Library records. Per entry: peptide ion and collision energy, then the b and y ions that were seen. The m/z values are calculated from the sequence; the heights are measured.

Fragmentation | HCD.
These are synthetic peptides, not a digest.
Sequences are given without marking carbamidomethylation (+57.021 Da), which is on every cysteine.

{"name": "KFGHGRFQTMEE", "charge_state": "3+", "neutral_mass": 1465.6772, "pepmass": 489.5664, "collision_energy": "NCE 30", "masses": [148.060, 235.629, 276.171, 277.103, 333.192, 408.144, 415.725, 470.251, 479.754, 530.278, 595.798, 660.319], "heights": [100, 1, 3, 11, 1, 2, 2, 3, 18, 73, 64, 54], "ann": ["y1", "b4^2", "b2", "y2", "b3", "y3", "b7^2", "b4", "b8^2", "b9^2", "b10^2", "b11^2"]}

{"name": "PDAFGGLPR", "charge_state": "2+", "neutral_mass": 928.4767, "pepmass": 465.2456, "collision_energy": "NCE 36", "masses": [175.119, 213.087, 272.172, 284.124, 385.256, 442.277, 499.299, 646.367, 717.404, 832.431], "heights": [10, 100, 21, 47, 3, 13, 79, 49, 76, 78], "ann": ["y1", "b2", "y2", "b3", "y3", "y4", "y5", "y6", "y7", "y8"]}

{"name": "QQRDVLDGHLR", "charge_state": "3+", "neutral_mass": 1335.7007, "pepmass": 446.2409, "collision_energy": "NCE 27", "masses": [175.119, 213.135, 241.645, 264.630, 288.203, 299.159, 314.164, 355.701, 405.235, 425.262, 482.283, 525.260, 528.253, 540.799, 597.310, 604.828, 627.321, 710.394, 740.405, 809.463, 855.432, 912.453], "heights": [18, 15, 32, 12, 14, 18, 14, 14, 3, 11, 53, 3, 17, 9, 100, 12, 39, 21, 6, 2, 9, 3], "ann": ["y1", "y3^2", "y4^2", "b4^2", "y2", "y5^2", "b5^2", "y6^2", "y7^2", "y3", "y4", "b9^2", "b4", "y9^2", "y5", "y10^2", "b5", "y6", "b6", "y7", "b7", "b8"]}

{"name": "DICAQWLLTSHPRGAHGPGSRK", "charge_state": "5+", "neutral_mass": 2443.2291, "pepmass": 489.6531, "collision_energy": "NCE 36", "masses": [147.113, 229.118, 272.664, 301.174, 369.704, 373.876, 389.149, 419.562, 433.733, 447.267, 448.573, 460.186, 482.255, 511.784, 519.950, 544.320, 557.645, 560.310, 588.245, 601.342, 619.671, 628.840, 672.356, 722.879, 738.401, 774.324, 779.422, 835.964, 866.459, 929.003], "heights": [14, 19, 12, 16, 7, 3, 26, 22, 2, 8, 25, 14, 82, 1, 100, 19, 22, 82, 15, 24, 5, 24, 50, 64, 3, 13, 27, 12, 2, 3], "ann": ["y1", "b2", "y5^2", "y6^2", "y7^2", "y11^3", "b3", "y12^3", "y9^2", "y4", "y13^3", "b4", "y14^3", "y10^2", "y15^3", "y5", "y16^3", "y11^2", "b5", "y6", "y17^3", "y12^2", "y13^2", "y14^2", "y7", "b6", "y15^2", "y16^2", "y9", "y17^2"]}

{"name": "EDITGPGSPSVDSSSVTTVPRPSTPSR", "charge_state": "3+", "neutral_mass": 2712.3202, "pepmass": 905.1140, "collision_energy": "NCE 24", "masses": [245.077, 358.161, 449.249, 459.209, 516.230, 599.831, 670.304, 757.336, 779.913, 837.426, 886.961, 930.477, 979.003, 1022.519, 1051.030, 1099.556, 1128.067, 1178.591], "heights": [6, 5, 2, 5, 5, 2, 2, 9, 6, 8, 4, 4, 100, 10, 7, 48, 32, 16], "ann": ["b2", "b3", "y8^2", "b4", "b5", "y11^2", "b7", "b8", "y15^2", "y16^2", "y17^2", "y18^2", "y19^2", "y20^2", "y21^2", "y22^2", "y23^2", "y24^2"]}

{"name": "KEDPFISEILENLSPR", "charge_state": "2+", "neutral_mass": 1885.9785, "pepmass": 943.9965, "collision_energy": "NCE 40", "masses": [175.119, 258.145, 272.172, 359.204, 373.172, 472.288, 586.331, 617.293, 715.373, 730.377, 817.409, 828.457, 941.541, 946.452, 1059.536, 1070.584, 1157.616, 1270.700, 1417.769, 1514.821], "heights": [14, 11, 21, 15, 57, 8, 36, 8, 21, 6, 2, 32, 29, 4, 3, 19, 100, 30, 9, 19], "ann": ["y1", "b2", "y2", "y3", "b3", "y4", "y5", "b5", "y6", "b6", "b7", "y7", "y8", "b8", "b9", "y9", "y10", "y11", "y12", "y13"]}

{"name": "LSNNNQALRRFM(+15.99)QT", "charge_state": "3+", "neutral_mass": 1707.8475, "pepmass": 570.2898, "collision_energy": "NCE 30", "masses": [120.066, 201.123, 519.779, 583.809, 640.830, 697.852, 754.873, 798.389], "heights": [2, 13, 3, 3, 8, 15, 61, 100], "ann": ["y1", "b2", "y8^2", "y9^2", "y10^2", "y11^2", "y12^2", "y13^2"]}

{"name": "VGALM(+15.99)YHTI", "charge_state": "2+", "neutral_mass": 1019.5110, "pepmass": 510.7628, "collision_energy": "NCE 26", "masses": [132.102, 157.097, 228.134, 233.150, 340.657, 341.218, 370.208, 394.692, 397.199, 432.718, 445.215, 461.229, 488.254, 533.272, 680.307, 788.376, 793.391, 864.428, 921.450], "heights": [3, 39, 28, 8, 1, 6, 10, 5, 17, 18, 10, 14, 5, 17, 48, 6, 34, 31, 100], "ann": ["y1", "b2", "b3", "y2", "y5^2", "b4", "y3", "b7^2", "y6^2", "y7^2", "b8^2", "y8^2", "b5", "y4", "y5", "b7", "y6", "y7", "y8"]}

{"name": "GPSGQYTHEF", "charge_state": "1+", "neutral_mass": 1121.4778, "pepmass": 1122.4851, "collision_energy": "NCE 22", "masses": [432.188, 533.235, 590.257, 691.305, 696.299, 824.357, 828.363, 881.379, 957.406, 968.411, 1065.464], "heights": [20, 21, 9, 19, 18, 5, 57, 12, 100, 14, 4], "ann": ["y3", "y4", "b6", "b7", "y5", "y6", "b8", "y7", "b9", "y8", "y9"]}